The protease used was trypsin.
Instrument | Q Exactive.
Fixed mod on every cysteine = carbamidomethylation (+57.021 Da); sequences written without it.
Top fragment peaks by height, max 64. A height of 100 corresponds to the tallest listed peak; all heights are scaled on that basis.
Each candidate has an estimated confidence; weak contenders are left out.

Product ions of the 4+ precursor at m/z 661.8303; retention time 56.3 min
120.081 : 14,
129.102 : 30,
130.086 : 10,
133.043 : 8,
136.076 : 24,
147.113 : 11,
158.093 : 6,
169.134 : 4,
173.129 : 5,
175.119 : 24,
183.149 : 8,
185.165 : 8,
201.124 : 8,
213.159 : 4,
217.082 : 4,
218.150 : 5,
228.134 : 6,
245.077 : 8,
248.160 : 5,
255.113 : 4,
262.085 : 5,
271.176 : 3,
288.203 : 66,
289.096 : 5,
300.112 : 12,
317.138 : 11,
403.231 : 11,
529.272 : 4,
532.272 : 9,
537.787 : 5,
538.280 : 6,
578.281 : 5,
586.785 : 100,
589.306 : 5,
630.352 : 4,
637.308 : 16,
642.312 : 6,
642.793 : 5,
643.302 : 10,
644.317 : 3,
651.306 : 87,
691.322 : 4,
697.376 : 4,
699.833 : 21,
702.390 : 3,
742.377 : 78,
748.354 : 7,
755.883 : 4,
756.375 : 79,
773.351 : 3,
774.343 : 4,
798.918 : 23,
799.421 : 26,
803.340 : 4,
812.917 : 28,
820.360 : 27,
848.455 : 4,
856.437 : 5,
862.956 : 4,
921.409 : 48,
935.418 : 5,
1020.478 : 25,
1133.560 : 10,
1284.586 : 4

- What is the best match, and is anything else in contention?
  CRPGYRPVADEPIIVTCQEDLR (99%)

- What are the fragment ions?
  133.04 = a1, 136.08 = Imm-Y, 158.09 = y1-NH3, 173.13 = internal-VT-CO, 175.12 = y1, 185.17 = internal-IV-CO, 201.12 = internal-VT, 213.16 = internal-IV, 217.08 = internal-DE-CO, 245.08 = internal-DE, 262.09 = internal-TC, 271.18 = y2-NH3, 288.20 = y2, 289.10 = internal-CQ, 300.11 = b2-NH3, 317.14 = b2, 403.23 = y3, 529.27 = b9 2+, 532.27 = y4, 586.79 = b10 2+, 642.79 = b11-NH3 2+, 643.30 = y5-NH3, 651.31 = b11 2+, 691.32 = b12-NH3 2+, 699.83 = b12 2+, 756.38 = b13 2+, 773.35 = b6-NH3, 803.34 = y6-NH3, 812.92 = b14 2+, 820.36 = y6, 921.41 = y7, 1020.48 = y8, 1133.56 = y9, 1284.59 = b11-NH3